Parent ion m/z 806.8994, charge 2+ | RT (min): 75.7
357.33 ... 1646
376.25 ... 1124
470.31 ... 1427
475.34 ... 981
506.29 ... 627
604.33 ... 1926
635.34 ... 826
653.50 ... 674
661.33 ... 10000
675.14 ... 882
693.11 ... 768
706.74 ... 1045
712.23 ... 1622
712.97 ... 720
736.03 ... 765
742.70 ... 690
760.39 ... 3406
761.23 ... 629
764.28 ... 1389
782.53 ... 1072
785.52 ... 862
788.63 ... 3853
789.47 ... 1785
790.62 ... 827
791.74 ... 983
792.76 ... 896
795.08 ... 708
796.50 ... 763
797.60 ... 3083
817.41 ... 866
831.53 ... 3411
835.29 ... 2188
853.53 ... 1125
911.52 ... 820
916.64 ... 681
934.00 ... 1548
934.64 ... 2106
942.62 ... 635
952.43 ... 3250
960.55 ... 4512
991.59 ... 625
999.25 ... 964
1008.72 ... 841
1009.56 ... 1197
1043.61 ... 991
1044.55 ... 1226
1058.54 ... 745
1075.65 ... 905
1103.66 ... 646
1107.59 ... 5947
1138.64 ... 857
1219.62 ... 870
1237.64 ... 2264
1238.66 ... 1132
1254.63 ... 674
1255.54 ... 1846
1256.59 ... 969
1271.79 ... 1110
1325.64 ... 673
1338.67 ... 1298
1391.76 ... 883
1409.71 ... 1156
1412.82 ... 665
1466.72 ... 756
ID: SLSSMFEAVGEVTAGK (0.99)
Calculated monoisotopic mass: 1611.7814 Da
Intensity explained: 61%
Bond coverage: 14 of 15
Source protein: Dihydroxy-acid dehydratase (ilvD, A0A1M5PMW5)
Residues: 156-171
Species: Butyrivibrio fibrisolvens
Neutral mass: 1611.784 Da
Explained peaks: b4-H2O+ 357.33 | y4+ 376.25 | y5+ 475.34 | b5+ 506.29 | y6+ 604.33 | b6-H2O+ 635.34 | b6+ 653.50 | y7+ 661.33 | y8+ 760.39 | y8+ isotope 761.23 | b7-H2O+ 764.28 | b7+ 782.53 | parent-H2O++ 797.60 | y9+ 831.53 | b8+ 853.53 | y10-H2O+ 942.62 | b9+ 952.43 | y10+ 960.55 | b10-H2O+ 991.59 | b10+ 1009.56 | y11+ 1107.59 | b11+ 1138.64 | b12-H2O+ 1219.62 | b12+ 1237.64 | y12+ 1238.66 | y13+ 1325.64 | b13+ 1338.67 | b14-H2O+ 1391.76 | b14+ 1409.71 | y14+ 1412.82 | b15+ 1466.72

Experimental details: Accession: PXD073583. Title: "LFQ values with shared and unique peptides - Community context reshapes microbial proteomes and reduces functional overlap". Experimental condition: medium: YCFA medium. The protein sample was treated with trypsin for digestion. The fragmentation method was CID. Fragment m/z values are accurate only to about 0.5.